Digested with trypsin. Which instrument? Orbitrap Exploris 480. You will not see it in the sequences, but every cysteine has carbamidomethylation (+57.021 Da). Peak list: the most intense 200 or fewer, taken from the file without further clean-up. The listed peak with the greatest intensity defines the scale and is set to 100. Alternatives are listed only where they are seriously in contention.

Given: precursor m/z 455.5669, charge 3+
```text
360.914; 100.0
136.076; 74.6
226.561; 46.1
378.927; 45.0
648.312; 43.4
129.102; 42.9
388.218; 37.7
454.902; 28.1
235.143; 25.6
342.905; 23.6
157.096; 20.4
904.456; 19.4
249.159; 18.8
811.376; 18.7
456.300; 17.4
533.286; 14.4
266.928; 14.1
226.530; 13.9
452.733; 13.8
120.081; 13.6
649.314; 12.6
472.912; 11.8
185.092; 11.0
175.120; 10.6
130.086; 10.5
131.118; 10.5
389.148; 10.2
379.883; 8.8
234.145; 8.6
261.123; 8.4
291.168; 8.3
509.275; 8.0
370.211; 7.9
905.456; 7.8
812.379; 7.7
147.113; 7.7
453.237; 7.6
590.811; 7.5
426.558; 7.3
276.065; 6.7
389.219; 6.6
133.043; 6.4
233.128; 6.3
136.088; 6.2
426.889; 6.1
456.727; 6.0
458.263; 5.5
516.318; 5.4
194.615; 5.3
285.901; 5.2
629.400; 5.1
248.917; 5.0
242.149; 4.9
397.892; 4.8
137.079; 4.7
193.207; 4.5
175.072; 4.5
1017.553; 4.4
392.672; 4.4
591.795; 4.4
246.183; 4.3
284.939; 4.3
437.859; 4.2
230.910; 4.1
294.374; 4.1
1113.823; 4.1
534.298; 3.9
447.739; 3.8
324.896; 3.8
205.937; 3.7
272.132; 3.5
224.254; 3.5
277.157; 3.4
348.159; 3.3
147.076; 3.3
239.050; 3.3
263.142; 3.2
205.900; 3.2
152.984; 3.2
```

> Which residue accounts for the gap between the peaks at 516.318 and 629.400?
Peak-to-peak difference 113.082; matches leucine or isoleucine (L/I), residue mass 113.084.

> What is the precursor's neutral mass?
1363.679 Da. Working: subtract the proton mass 1.00728 from the m/z, then multiply by 3.

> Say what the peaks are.
m/z 136.076: imm Y
m/z 129.102: y1-H2O
m/z 388.218: y4
m/z 157.096: a2
m/z 904.456: y8
m/z 452.733: y8++
m/z 185.092: b2
m/z 130.086: y1-NH3
m/z 389.148: LCD internal
m/z 291.168: y3
m/z 509.275: y9++
m/z 370.211: y4-H2O
m/z 905.456: y8 isotope
m/z 147.113: y1
m/z 453.237: y8++ isotope
m/z 590.811: y10++
m/z 426.558: y11+++
m/z 389.219: y4 isotope
m/z 133.043: imm C(cam)
m/z 426.889: y11+++ isotope
m/z 516.318: y5
m/z 194.615: y4++
m/z 629.400: y6
m/z 137.079: imm Y isotope
m/z 1017.553: y9
m/z 348.159: b3

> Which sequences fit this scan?
- SPYLCDLKPSGK (99%)